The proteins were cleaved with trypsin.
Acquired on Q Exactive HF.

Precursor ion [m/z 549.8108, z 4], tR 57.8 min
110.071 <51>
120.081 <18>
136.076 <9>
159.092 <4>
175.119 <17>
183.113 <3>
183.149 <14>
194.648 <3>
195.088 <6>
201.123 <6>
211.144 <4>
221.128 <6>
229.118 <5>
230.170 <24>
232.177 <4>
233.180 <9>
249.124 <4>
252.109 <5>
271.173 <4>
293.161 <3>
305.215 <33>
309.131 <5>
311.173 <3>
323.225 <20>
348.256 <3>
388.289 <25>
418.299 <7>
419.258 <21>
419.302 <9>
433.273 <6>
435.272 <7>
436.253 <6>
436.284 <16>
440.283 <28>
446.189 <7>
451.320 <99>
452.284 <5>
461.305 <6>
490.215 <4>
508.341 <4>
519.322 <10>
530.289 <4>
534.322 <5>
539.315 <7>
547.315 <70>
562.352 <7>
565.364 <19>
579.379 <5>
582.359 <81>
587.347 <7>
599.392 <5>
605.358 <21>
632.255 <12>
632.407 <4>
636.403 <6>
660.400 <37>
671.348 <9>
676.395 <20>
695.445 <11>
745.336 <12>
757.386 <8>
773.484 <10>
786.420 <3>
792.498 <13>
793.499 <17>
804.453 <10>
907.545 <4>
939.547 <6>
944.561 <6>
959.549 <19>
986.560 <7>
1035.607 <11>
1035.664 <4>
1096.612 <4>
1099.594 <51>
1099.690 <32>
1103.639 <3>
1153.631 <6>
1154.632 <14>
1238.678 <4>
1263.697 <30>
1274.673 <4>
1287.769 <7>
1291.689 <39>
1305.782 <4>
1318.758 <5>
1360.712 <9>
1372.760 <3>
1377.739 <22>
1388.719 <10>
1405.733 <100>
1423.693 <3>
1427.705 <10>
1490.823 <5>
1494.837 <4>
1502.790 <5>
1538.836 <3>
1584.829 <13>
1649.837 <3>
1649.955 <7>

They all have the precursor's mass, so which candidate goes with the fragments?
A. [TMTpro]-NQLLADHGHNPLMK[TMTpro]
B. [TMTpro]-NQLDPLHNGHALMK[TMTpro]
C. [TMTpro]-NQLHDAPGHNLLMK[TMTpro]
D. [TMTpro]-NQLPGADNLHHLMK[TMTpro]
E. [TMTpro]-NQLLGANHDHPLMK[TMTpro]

(A)

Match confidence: confident
Ions assigned: 110.071 H immonium | 305.215 whole tag | 309.131 int GHN | 419.258 b(1) | 446.189 int HGHN | 451.320 y(1) | 519.322 a(2) | 530.289 b(2)-17 | 547.315 b(2) | 582.359 y(2) | 632.407 a(3) | 660.400 b(3) | 695.445 y(3) | 773.484 b(4) | 792.498 y(4) | 959.549 b(6) | 1096.612 b(7) | 1153.631 b(8) | 1405.733 y(10)-18